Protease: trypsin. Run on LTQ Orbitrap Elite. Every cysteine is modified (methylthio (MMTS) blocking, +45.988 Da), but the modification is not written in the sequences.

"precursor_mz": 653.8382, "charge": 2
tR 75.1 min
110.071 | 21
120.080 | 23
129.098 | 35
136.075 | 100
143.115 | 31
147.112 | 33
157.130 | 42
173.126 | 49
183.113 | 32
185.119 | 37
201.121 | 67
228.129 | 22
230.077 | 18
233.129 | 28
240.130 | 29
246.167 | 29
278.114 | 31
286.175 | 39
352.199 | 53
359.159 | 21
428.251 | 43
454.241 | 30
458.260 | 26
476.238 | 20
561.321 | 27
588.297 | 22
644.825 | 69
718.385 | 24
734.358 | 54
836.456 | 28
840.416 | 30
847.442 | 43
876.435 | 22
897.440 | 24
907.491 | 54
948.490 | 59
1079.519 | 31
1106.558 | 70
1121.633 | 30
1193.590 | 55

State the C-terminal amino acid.
Lysine, i.e. K.

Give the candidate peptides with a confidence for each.
#1 LSGTTIEDTIEK [0.99]

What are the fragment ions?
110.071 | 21 [none]
120.080 | 23 [none]
129.098 | 35 [none]
136.075 | 100 [none]
143.115 | 31 [none]
147.112 | 33 [y1]
157.130 | 42 [none]
173.126 | 49 [a2]
183.113 | 32 [b2-H2O]
185.119 | 37 [none]
201.121 | 67 [b2]
228.129 | 22 [none]
230.077 | 18 [none]
233.129 | 28 [none]
240.130 | 29 [none]
246.167 | 29 [none]
278.114 | 31 [none]
286.175 | 39 [none]
352.199 | 53 [none]
359.159 | 21 [none]
428.251 | 43 [none]
454.241 | 30 [none]
458.260 | 26 [none]
476.238 | 20 [none]
561.321 | 27 [none]
588.297 | 22 [none]
644.825 | 69 [none]
718.385 | 24 [none]
734.358 | 54 [y6]
836.456 | 28 [none]
840.416 | 30 [none]
847.442 | 43 [y7]
876.435 | 22 [none]
897.440 | 24 [none]
907.491 | 54 [none]
948.490 | 59 [y8]
1079.519 | 31 [none]
1106.558 | 70 [y10]
1121.633 | 30 [none]
1193.590 | 55 [y11]